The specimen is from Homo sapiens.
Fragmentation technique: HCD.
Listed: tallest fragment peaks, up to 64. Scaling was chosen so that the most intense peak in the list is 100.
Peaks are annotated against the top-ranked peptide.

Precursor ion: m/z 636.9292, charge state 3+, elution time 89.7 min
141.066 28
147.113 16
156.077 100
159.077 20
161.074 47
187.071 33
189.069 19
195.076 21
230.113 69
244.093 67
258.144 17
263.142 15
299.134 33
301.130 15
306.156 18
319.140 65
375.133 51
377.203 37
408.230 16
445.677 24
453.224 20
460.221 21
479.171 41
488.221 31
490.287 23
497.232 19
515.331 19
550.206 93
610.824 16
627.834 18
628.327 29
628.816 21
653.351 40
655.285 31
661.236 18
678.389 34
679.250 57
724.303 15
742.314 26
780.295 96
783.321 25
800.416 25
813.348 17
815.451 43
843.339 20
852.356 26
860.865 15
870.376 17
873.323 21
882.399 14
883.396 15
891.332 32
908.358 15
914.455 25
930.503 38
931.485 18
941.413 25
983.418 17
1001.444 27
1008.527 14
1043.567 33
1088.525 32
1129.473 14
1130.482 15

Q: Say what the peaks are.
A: y1 = 156.077, a2 = 161.074, b2 = 189.069, y2-18 = 301.130, int. PAH = 306.156, y2 = 319.140, y7-18^2+ = 445.677, int. PAHF = 453.224, y3 = 479.171, y4 = 550.206, int. PAHFSD = 655.285, y5-18 = 661.236, y5 = 679.250, y6 = 780.295, b8 = 843.339, y7-17 = 891.332, y7 = 908.358, b11 = 1129.473, b11 isotope = 1130.482

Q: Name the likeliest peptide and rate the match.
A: GMPAHFSDSAQTEAC[+57.0215]YH
Conf.: 99%

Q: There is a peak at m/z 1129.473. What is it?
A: m/z 1129.473 is due to b11, that is, the first 11 residues (GMPAHFSDSAQ), charge 1+.

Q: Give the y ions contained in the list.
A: y1, y2, y3, y4, y5, y6 and y7.

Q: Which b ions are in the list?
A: b2, b8 and b11.